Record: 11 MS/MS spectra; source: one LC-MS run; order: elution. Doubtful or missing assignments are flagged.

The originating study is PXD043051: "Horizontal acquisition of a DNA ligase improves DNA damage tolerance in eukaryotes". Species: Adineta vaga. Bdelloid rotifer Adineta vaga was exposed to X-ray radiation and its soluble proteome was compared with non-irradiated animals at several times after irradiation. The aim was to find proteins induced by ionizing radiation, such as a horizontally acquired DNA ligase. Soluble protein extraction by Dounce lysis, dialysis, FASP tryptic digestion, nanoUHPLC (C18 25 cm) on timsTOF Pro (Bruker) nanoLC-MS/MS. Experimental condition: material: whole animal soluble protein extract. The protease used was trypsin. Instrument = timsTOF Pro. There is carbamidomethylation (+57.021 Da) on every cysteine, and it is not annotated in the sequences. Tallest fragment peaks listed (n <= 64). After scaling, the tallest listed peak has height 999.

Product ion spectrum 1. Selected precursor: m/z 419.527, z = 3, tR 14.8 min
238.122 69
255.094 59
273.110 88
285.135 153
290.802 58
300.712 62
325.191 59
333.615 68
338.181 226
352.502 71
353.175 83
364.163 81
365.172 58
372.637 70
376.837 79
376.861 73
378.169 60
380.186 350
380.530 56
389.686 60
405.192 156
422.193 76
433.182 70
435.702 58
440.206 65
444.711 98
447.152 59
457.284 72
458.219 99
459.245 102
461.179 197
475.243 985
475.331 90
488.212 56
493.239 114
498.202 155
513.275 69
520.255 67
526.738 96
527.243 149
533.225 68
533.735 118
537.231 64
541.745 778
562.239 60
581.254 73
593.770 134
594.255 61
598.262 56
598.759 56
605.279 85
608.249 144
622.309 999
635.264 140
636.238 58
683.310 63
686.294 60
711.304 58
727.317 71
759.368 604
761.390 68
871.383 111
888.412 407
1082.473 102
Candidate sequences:
#1 AMS(-18.01)PEHFHYR: high
Assigned peaks: 622.31 is y4, 475.24 is y3, 759.37 is y5, 888.41 is y6, 380.19 is y5(2+), 338.18 is y2, 498.20 is b5, 285.14 is int(HF), 635.26 is b6, 493.24 is y7(2+), 871.38 is y6-17, 1082.47 is b9, 458.22 is y3-17, 444.71 is y6(2+), 605.28 is y4-17, 364.16 is int(PEH), 422.19 is int(HFH), 433.18 is int(S(-18.01)PEH), 238.12 is y3(2+), 435.70 is y6-18(2+)

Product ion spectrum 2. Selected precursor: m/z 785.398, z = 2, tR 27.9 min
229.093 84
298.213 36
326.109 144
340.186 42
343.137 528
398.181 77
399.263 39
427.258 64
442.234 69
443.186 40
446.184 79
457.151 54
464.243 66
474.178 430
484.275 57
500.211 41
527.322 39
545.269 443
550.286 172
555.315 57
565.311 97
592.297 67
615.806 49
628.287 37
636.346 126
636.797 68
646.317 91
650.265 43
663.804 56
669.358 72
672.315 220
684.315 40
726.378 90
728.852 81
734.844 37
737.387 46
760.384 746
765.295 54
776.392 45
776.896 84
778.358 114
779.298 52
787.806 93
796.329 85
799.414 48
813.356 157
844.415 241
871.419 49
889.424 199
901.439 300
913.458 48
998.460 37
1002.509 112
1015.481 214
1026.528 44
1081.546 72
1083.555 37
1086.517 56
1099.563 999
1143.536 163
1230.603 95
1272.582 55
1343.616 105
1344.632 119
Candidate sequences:
#1 IIAEGANGPTTP(+15.99)AADR: moderate
Assigned peaks: 545.27 is y5, 901.44 is y9, 844.42 is y8, 672.32 is y14(2+), 1015.48 is y10, 1143.54 is y12, 1343.62 is y14, 646.32 is y6, 726.38 is b8, 776.90 is precursor-18(2+)+i, 728.85 is y15(2+), 669.36 is b7, 636.80 is y13(2+), 427.26 is b4, 484.28 is b5, 555.32 is b6, 1086.52 is y11, 663.80 is y14-17(2+), 1272.58 is y13, 776.39 is precursor-18(2+), 399.26 is a4, 527.32 is a6, 998.46 is y10-17, 628.29 is y13-17(2+), 298.21 is b3

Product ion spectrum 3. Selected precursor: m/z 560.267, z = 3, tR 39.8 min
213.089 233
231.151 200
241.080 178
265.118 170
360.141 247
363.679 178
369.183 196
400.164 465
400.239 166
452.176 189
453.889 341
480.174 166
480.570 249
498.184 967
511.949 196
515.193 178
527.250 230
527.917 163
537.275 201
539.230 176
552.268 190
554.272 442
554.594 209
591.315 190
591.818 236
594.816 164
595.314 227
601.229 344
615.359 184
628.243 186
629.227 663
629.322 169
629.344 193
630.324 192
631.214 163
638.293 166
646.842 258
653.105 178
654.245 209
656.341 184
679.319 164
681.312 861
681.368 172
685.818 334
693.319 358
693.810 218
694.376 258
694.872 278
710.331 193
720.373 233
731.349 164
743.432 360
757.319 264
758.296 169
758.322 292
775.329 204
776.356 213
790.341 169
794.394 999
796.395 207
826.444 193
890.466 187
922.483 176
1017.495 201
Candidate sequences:
#1 QEEE(-18.01)MKKLEEEFK: low
#2 QEE(-18.01)EMKKLEEEFK: very low
#3 QE(-18.01)EEMKKLEEEFK: very low
Assigned peaks, taking the likeliest candidate: 794.39 is y6, 498.18 is b4, 681.31 is y5, 629.23 is b5, 554.27 is precursor-18(3+), 693.32 is b11(2+), 601.23 is a5, 757.32 is b6, 591.82 is y9(2+)+i, 554.59 is precursor-17(3+), 552.27 is y4, 591.32 is y9(2+), 241.08 is b2-17, 922.48 is y7, 480.17 is b4-18

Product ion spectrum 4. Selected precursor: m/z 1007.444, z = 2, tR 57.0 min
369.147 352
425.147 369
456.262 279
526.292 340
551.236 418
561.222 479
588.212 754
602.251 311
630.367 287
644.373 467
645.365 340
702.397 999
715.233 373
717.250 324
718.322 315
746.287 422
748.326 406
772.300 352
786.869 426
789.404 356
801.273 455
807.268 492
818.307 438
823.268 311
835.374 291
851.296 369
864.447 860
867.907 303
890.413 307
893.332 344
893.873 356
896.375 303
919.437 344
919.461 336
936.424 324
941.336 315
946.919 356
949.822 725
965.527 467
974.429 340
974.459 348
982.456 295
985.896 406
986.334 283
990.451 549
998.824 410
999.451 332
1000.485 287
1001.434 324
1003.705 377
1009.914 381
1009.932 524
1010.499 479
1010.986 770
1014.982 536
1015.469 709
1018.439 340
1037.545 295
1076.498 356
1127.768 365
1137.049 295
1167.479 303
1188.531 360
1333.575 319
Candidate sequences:
#1 CTYYETCATYGLNVE(+14.02)R: very low
Assigned peaks: 864.45 is y7, 588.21 is b4, 644.37 is y5, 818.31 is b6, 425.15 is b3, 717.25 is b5, 867.91 is y14-18(2+)

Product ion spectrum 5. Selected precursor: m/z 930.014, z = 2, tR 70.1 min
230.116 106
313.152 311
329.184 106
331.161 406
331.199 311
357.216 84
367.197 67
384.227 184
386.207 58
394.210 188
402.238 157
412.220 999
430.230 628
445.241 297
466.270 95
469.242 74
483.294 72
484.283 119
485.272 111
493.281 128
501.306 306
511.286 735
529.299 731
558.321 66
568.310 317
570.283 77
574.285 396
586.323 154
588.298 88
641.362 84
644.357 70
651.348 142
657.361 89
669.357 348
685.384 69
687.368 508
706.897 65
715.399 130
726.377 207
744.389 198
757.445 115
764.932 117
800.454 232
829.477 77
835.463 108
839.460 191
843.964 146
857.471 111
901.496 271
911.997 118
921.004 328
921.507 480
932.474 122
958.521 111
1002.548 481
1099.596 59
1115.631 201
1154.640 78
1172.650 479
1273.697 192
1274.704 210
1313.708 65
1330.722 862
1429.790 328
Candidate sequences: no confident match

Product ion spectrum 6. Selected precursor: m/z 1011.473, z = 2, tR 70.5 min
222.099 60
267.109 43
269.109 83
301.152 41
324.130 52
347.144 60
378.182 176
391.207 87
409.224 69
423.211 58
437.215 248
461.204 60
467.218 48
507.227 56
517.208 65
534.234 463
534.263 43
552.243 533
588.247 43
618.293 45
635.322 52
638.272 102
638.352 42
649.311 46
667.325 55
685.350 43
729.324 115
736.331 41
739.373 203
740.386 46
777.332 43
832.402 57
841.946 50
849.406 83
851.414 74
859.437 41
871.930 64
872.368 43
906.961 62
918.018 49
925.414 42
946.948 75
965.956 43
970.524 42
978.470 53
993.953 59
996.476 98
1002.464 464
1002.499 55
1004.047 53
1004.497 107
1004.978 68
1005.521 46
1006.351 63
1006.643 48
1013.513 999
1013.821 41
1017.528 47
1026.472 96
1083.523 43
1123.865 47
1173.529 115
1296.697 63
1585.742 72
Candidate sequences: unknown

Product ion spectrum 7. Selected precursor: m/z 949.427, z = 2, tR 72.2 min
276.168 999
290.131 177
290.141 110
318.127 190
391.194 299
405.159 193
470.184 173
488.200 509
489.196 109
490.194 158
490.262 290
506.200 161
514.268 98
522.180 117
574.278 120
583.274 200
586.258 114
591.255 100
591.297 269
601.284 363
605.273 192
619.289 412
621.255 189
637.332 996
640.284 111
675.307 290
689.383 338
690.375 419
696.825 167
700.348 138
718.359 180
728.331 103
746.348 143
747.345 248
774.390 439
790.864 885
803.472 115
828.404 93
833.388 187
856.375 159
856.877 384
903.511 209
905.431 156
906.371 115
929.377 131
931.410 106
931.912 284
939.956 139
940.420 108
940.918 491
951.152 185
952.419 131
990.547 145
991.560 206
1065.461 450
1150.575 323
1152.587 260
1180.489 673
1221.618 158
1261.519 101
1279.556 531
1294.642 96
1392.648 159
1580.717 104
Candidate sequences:
#1 WMSTIVDCMHFVDTR: moderate
Assigned peaks: 276.17 is y2, 637.33 is y5, 790.86 is y13(2+), 1180.49 is y9, 1279.56 is y10, 488.20 is b4-18, 940.92 is precursor-17(2+), 1065.46 is y8, 774.39 is y6, 619.29 is b5, 601.28 is b5-18, 391.19 is y3, 490.26 is y4, 591.30 is a5, 747.35 is y12(2+), 405.16 is b3, 318.13 is b2, 833.39 is b7, 718.36 is b6, 290.13 is a2, 696.83 is y11(2+), 1392.65 is y11, 905.43 is y7, 700.35 is b6-18, 640.28 is y10(2+), 940.42 is precursor-18(2+), 1580.72 is y13, 1261.52 is b10

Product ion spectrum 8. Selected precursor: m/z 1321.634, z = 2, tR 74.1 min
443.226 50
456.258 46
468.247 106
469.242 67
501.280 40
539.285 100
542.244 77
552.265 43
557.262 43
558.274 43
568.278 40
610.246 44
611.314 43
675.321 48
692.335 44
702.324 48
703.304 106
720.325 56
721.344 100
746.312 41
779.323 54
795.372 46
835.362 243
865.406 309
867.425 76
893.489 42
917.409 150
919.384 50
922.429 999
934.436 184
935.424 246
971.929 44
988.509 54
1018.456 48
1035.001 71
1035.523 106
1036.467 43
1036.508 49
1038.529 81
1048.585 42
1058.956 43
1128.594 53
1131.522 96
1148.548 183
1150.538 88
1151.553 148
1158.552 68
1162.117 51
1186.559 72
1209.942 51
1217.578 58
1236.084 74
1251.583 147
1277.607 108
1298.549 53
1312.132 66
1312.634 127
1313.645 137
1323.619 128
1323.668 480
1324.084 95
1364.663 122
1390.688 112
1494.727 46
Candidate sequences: no confident match

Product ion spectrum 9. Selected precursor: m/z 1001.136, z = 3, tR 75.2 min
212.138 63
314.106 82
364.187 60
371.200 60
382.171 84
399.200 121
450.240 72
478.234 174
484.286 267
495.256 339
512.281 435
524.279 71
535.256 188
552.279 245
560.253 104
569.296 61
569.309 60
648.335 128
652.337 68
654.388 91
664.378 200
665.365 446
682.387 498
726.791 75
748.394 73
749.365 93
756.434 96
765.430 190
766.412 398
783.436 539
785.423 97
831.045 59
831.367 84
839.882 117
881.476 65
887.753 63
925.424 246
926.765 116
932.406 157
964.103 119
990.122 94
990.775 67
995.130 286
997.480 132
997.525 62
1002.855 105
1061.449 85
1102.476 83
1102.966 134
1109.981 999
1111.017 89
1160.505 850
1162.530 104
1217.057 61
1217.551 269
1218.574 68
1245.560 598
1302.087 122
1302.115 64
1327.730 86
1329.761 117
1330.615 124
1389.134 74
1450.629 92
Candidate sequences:
#1 LNNGLGLTPQMGWNSWNHFGCNINEK: high
Assigned peaks: 1109.98 is y18(2+), 1160.51 is y19(2+), 1245.56 is y21(2+), 783.44 is b8, 682.39 is b7, 665.37 is b7-17, 512.28 is b5, 766.41 is b8-17, 495.26 is b5-17, 995.13 is precursor-18(3+), 484.29 is a5, 925.42 is y24(3+), 552.28 is b6-17, 664.38 is b7-18, 765.43 is b8-18, 1330.62 is y23(2+), 1302.09 is y22(2+), 399.20 is b4, 1061.45 is y17(2+), 382.17 is b4-17, 1217.06 is y20(2+), 569.31 is b6

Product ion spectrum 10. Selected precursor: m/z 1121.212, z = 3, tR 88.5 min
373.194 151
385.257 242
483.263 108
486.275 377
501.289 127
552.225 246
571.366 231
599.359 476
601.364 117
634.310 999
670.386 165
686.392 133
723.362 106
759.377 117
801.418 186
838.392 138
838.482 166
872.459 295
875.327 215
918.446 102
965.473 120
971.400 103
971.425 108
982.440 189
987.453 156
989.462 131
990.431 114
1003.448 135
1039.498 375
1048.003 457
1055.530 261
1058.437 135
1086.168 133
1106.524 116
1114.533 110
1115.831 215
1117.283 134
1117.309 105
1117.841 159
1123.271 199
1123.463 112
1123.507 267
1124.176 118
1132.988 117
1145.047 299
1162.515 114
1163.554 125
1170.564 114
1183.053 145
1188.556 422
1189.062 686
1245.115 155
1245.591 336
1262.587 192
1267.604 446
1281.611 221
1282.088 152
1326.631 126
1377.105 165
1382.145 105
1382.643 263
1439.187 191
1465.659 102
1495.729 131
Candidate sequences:
#1 ICVLISDAP(+15.99)PHGLDTNGDGFPNGCPAGLDPLR: very low
Assigned peaks: 1189.06 is y23(2+), 599.36 is b5, 486.28 is b4, 1039.50 is b20-18(2+), 1245.59 is y24(2+), 1145.05 is b22-18(2+), 872.46 is b8, 1382.64 is y27(2+)+i, 1055.53 is y10, 385.26 is y3, 571.37 is a5, 1262.59 is b24(2+), 801.42 is b7, 838.48 is y8, 670.39 is y6, 373.19 is b3, 686.39 is b6, 483.26 is y4-17, 1382.15 is y27(2+)

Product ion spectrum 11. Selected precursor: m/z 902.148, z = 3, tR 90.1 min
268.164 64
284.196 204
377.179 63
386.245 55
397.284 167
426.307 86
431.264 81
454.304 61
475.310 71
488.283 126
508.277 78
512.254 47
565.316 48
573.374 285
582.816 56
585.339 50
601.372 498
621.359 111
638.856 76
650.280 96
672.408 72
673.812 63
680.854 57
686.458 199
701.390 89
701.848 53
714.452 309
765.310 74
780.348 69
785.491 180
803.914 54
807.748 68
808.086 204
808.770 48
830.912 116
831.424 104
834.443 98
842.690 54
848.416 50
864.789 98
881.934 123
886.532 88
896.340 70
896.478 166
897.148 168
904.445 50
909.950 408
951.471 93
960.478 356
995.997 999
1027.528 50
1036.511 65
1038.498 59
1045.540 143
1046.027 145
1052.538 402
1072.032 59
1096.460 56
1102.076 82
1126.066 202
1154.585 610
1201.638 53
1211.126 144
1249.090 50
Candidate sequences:
#1 LGILGFLATGTGPNDIKGN(+0.98)YGILDQR: low
#2 LGILGFLATGTGPN(+0.98)DIKGNYGILDQR: very low
#3 LGILGFLATGTGPNDIKGNYGILDQ(+0.98)R: very low
Assigned peaks, taking the likeliest candidate: 996.00 is y19(2+), 1154.59 is y22(2+), 601.37 is b6, 909.95 is y17(2+), 1052.54 is y20(2+), 960.48 is y18(2+), 714.45 is b7, 573.37 is a6, 284.20 is b3, 1126.07 is y21(2+), 686.46 is a7, 785.49 is b8, 397.28 is b4, 896.48 is precursor-17(3+), 1211.13 is y23(2+), 830.91 is y15(2+), 951.47 is y18-18(2+), 701.39 is y6, 886.53 is b9, 426.31 is a5, 431.26 is int(ILGF), 807.75 is y23(3+), 1036.51 is y9, 454.30 is b5, 1201.64 is b24(2+)